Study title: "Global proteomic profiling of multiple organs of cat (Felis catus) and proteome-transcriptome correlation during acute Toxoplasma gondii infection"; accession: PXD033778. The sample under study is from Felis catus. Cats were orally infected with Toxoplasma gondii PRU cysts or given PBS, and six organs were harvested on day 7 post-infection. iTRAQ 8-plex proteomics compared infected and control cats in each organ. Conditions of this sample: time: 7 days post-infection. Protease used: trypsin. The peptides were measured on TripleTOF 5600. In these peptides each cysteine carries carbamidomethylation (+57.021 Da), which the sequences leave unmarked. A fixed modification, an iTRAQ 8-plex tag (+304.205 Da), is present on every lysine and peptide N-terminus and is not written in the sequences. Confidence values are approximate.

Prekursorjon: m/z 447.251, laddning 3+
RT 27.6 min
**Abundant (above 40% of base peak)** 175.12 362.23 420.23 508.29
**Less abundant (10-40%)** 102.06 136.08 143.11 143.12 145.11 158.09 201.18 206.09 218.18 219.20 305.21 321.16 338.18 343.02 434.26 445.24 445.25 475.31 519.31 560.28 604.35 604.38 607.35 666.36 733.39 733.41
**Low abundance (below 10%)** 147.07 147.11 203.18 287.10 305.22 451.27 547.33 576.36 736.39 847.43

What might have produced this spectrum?
1. GIEEVGIYR (99%)

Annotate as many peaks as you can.
Imm-E at 102.06, Imm-Y at 136.08, y1-NH3 at 158.09, y1 at 175.12, cleaved tag at 305.21, y2-NH3 at 321.16, y2 at 338.18, b1 at 362.23, y3 at 451.27, b2 at 475.31, y4 at 508.29, a3 at 576.36, b3 at 604.35, y5 at 607.35, b4 at 733.39, y6 at 736.39, y7-H2O at 847.43